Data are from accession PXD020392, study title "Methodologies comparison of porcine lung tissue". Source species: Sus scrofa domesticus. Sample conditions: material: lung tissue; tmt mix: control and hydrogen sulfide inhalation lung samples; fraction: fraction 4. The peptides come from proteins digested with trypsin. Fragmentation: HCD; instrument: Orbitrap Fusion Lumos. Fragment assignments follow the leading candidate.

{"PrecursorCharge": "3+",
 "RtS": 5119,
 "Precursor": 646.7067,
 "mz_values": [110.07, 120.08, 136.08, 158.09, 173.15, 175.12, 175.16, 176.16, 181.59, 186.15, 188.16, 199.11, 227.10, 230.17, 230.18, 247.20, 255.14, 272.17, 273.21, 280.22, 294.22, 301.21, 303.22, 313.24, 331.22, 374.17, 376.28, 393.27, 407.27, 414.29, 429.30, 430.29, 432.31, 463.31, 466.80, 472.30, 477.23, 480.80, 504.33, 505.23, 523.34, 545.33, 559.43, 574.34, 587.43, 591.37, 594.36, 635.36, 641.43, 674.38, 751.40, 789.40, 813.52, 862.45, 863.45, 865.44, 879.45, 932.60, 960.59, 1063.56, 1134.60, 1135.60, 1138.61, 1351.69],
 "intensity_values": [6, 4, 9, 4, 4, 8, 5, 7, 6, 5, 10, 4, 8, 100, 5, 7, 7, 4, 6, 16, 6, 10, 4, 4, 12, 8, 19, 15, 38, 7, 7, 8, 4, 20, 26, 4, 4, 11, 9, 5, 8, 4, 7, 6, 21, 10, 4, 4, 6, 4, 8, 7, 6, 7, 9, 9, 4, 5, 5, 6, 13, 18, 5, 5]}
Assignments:
120.08: F immonium
230.17: cleaved tag
294.22: b1++
374.17: internal PEF
376.28: y1+
407.27: b3++
463.31: y2+
480.80: b4++
559.43: a1+
574.34: y3-NH3+
587.43: b1+
591.37: y3+
594.36: b6++
674.38: b7++
751.40: y4+
813.52: b3+
865.44: y5+
932.60: a4+
960.59: b4+
1351.69: y9+
Peptide: [TMT6plex]-K[TMT6plex]PEFINC[Carbamidomethyl]QSK[TMT6plex] (99%)
Formula: C78[13C]12H147N18[15N]3O23S; Monoisotopic mass: 1937.1013 Da; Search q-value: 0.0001; Organism: Sus scrofa; Observed mass: 1937.098 Da; Order not shown by the fragments: P2-E3